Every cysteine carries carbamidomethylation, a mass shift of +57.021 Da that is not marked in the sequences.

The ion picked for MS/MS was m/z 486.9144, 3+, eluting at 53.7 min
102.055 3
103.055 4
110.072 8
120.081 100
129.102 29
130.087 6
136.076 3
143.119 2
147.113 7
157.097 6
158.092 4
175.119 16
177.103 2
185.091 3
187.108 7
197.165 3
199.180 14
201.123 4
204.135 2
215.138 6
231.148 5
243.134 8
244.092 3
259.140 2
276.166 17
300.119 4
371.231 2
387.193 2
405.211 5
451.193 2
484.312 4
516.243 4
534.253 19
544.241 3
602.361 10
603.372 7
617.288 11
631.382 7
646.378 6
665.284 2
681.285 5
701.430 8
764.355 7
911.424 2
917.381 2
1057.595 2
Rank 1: KLEIFFM[Oxidation]EETR
ID confidence: 0.99
Lower-ranked matches: none in contention
Modifications: oxidation on M7; Theoretical neutral mass: 1457.7225 Da; Share of listed intensity explained: 59%; Bonds covered: 8 of 10; Residues the ladder does not order: K1-E3
Peaks accounted for: 102.055 = immonium E, 120.081 = immonium F, 158.092 = y1-NH3, 175.119 = y1, 215.138 = int LE-CO, 243.134 = int LE, 259.140 = y2-NH3, 276.166 = y2, 371.231 = b3, 387.193 = y3-H2O, 405.211 = y3, 484.312 = b4, 516.243 = y4-H2O, 534.253 = y4, 617.288 = y5-CH4SO, 631.382 = b5, 681.285 = y5, 764.355 = y6-CH4SO, 911.424 = y7-CH4SO

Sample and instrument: Material from Arabidopsis thaliana was analysed. Recorded for this sample: strain: Col-0; material: roots; treatment: naphthyl acetic acid; dose: 5 µM; time: 3 days after treatment (17 days growth); medium: 0.3x Murashige and Skoog, 1% sucrose, liquid; extract: anti-GFP co-immunoprecipitation of crosslinked microsomes. The proteins had been digested by trypsin. MS instrument: Q Exactive.